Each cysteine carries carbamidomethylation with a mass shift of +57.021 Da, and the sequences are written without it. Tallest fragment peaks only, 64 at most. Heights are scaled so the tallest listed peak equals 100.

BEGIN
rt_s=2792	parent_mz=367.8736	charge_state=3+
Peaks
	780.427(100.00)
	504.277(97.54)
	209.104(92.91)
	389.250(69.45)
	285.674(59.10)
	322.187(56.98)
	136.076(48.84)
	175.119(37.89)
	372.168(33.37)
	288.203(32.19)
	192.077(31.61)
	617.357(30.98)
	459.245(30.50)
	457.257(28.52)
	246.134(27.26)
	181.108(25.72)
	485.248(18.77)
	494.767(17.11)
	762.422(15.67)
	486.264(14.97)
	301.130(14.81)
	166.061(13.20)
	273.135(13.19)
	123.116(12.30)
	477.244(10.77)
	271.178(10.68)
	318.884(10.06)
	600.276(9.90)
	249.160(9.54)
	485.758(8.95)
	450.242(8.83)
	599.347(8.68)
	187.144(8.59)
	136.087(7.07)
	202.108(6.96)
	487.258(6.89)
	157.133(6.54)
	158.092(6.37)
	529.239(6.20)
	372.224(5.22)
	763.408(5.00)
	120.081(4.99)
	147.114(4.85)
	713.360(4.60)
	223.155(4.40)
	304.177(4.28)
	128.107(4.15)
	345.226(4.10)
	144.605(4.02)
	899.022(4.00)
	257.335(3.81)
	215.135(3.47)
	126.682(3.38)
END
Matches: {"LAHYIDTIR": "99%"}
PTMs: none
Molecular formula: C50H80N14O14
Calculated mass: 1100.5978 Da
Mass error: +1.0 ppm
Share of listed intensity explained: 76%
Cleavages seen: 8 of 8
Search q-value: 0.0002
Species: Ramazzottius varieornatus
Neutral mass: 1100.599 Da
What each peak is: 780.427 = y6, 504.277 = y4, 209.104 = AH internal, 389.250 = y3, 322.187 = b3, 136.076 = immonium Y, 175.119 = y1, 372.168 = AHY internal, 288.203 = y2, 617.357 = y5, 459.245 = y7(2+), 457.257 = a4, 181.108 = AH-CO internal, 485.248 = b4, 494.767 = y8(2+), 486.264 = y4-H2O, 301.130 = HY internal, 273.135 = HY-CO internal, 271.178 = y2-NH3, 485.758 = y8-H2O(2+), 450.242 = y7-H2O(2+), 599.347 = y5-H2O, 157.133 = a2, 158.092 = y1-NH3, 529.239 = HYID internal, 372.224 = y3-NH3, 713.360 = b6, 304.177 = b3-H2O, 144.605 = y2(2+)

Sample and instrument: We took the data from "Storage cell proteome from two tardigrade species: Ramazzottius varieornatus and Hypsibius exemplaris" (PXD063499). Species listed for the study: Ramazzottius varieornatus and Hypsibius exemplaris. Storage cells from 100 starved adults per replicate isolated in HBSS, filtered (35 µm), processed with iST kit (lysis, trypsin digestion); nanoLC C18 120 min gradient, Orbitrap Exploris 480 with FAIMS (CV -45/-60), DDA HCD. Protein digestion was performed with trypsin. Measured on Orbitrap Exploris 480 (HCD).